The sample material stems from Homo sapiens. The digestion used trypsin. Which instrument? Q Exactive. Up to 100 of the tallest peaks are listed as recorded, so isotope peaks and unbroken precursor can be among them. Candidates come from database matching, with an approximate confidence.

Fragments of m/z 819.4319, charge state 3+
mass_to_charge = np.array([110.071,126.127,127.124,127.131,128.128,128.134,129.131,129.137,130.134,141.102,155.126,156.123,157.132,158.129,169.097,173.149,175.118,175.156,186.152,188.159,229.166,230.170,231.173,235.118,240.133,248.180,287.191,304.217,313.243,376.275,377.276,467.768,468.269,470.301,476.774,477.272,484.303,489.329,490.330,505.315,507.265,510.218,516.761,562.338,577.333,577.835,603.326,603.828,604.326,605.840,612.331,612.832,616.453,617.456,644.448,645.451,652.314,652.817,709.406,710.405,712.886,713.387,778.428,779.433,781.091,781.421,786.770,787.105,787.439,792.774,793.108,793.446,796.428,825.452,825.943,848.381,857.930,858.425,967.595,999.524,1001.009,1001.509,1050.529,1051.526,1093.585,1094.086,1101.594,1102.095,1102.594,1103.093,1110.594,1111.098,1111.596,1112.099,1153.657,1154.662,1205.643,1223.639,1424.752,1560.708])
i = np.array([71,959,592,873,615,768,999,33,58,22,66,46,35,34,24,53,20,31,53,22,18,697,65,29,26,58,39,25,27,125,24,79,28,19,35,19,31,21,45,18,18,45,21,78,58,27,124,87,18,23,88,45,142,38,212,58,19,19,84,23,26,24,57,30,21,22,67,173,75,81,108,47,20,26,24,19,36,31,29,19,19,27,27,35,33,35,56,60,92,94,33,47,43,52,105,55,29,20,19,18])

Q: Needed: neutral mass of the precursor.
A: Applying (m/z − 1.00728) × 3 yields 2455.274 Da.

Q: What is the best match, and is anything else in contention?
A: (tmt)-GK(tmt)PPEADGVDRS(ph)FGEK(tmt)
Confidence: secure, 99%

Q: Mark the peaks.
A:
126.127,tag reporter
127.124,tag reporter
127.131,tag reporter
128.128,tag reporter
128.134,tag reporter
129.131,tag reporter
129.137,tag reporter
130.134,tag reporter
230.170,whole tag
231.173,whole tag isotope
287.191,b(1)
376.275,y(1)
377.276,y(1) isotope
467.768,y(6)-H3PO4++
468.269,y(6)-H3PO4++ isotope
484.303,b(5)++
505.315,y(2)
510.218,internal-PPEAD
516.761,y(6)++
562.338,y(3)
577.333,b(7)++
577.835,b(7)++ isotope
603.326,y(9)-H3PO4++
603.828,y(9)-H3PO4++ isotope
604.326,y(9)-H3PO4++ 2nd isotope
605.840,b(8)++
616.453,a(2)
617.456,a(2) isotope
644.448,b(2)
645.451,b(2) isotope
652.314,y(9)++
652.817,y(9)++ isotope
709.406,y(4)
710.405,y(4) isotope
712.886,b(10)++
713.387,b(10)++ isotope
778.428,y(5)-H3PO4
779.433,y(5)-H3PO4 isotope
786.770,precursor-H3PO4+++
787.105,precursor-H3PO4+++ isotope
787.439,precursor-H3PO4+++ 2nd isotope
825.452,b(12)-H3PO4++
857.930,y(14)-H3PO4++
858.425,y(14)-H3PO4++ isotope
967.595,b(5)
1153.657,b(7)
1154.662,b(7) isotope
1205.643,y(9)-H3PO4

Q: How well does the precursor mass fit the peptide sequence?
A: Taking 819.4312 as the calculated m/z, the error equals +0.9 ppm.

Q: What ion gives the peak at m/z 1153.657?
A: m/z 1153.657 is labelled b(7), which refers to the first 7 residues (GKPPEAD), charge 1+.

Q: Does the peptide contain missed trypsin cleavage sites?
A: Cleavage did not occur after R11; the total is 1.